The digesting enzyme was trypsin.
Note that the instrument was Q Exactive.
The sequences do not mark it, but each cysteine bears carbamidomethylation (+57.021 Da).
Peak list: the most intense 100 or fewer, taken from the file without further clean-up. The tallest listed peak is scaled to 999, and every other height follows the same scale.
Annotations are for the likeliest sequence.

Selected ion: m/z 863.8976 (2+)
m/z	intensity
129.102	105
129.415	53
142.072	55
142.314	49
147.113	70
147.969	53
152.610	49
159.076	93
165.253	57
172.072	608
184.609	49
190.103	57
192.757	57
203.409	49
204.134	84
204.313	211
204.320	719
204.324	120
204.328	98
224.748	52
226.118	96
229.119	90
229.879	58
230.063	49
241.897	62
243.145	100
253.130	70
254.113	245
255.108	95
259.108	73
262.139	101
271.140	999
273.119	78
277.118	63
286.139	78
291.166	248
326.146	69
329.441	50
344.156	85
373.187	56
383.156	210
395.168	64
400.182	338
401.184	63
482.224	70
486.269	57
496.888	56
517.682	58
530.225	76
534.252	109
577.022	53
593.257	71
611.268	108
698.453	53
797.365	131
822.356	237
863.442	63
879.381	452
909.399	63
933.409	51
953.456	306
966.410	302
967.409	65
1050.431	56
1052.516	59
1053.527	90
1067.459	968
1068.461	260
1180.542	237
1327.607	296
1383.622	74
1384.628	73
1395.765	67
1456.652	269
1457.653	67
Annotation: 147.113 = y(1) +K, 204.134 = y(2) +G, 291.166 = y(3) +S, 534.252 = y(5) +NE, 822.356 = y(8) +SSN, 879.381 = y(9) +G, 966.410 = y(10) +S, 1067.459 = y(11) +T, 1180.542 = y(12) +I, 1327.607 = y(13) +F, 1456.652 = y(14) +E, 172.072 = b(2) +NG, 271.140 = b(3) +V, 400.182 = b(4) +E, 129.102 = y(1)-H2O, 1050.431 = y(11)-NH3, 253.130 = b(3)-H2O, 254.113 = b(3)-NH3, 383.156 = b(4)-NH3, 530.225 = b(5)-NH3, 243.145 = a(3), 229.119 = VE internal, 259.108 = EF-H2O internal, 277.118 = EF internal, 286.139 = GVE internal, 401.184 = b(4)+i, 967.409 = y(10)+i, 1068.461 = y(11)+i, 1457.653 = y(14)+i
Hits:
#1 NGVEFITSGSSNNESGK (prob. 0.99)
Theoretical neutral mass: 1725.7806 Da; Explained intensity: 62%; Backbone bonds with an ion: 12 of 16; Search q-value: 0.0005; Order not fixed by the main ion series: N1-G2, S10-N12, N13-E14
Likely co-fragmented peptide: TGGGASEDVGVSVEGYDK (2+, m/z 863.89): 159.076 = b(2), 262.139 = y(2), 273.119 = b(4), 344.156 = b(5), 482.224 = y(4), 611.268 = y(5), 797.365 = y(7), 953.456 = y(9), 1383.622 = y(13)